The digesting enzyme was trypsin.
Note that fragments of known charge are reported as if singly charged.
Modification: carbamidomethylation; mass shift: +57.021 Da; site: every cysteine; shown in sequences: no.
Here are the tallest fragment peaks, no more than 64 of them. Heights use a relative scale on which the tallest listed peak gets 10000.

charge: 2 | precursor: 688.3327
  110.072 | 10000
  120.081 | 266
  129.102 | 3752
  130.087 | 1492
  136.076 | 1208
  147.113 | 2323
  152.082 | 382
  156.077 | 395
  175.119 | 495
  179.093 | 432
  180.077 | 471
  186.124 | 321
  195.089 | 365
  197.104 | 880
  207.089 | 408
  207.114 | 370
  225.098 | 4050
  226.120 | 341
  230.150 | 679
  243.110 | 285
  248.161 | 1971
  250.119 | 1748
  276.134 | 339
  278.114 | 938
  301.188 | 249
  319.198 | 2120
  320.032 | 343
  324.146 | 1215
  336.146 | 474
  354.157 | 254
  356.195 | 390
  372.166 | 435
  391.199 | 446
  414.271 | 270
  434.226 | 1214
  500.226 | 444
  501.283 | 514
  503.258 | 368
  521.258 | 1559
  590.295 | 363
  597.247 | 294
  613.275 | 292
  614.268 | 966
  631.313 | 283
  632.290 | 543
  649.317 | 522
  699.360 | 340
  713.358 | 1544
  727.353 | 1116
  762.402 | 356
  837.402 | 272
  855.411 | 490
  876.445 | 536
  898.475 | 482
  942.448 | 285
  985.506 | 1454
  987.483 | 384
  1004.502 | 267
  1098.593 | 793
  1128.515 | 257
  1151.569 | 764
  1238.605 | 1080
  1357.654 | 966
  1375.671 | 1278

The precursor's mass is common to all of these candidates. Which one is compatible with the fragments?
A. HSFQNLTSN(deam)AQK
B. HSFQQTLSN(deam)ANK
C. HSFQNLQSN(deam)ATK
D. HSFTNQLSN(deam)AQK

The answer is C.

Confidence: 99%
Identified fragments:
110.07,immonium H
120.08,immonium F
129.10,y1-H2O
130.09,y1-NH3
147.11,y1
197.10,a2
207.09,b2-H2O
225.10,b2
230.15,y2-H2O
243.11,QN internal
248.16,y2
276.13,FQ internal
301.19,y3-H2O
319.20,y3
354.16,b3-H2O
356.20,QNL internal
372.17,b3
434.23,y4
500.23,b4
503.26,FQNL internal
521.26,y5
597.25,b5-NH3
614.27,b5
632.29,y6-NH3
649.32,y6
699.36,a6
727.35,b6
762.40,y7
837.40,b7-H2O
855.41,b7
876.45,y8
942.45,b8
987.48,y9-NH3
1004.50,y9
1128.52,b10
1151.57,y10
1238.61,y11
1375.67,precursor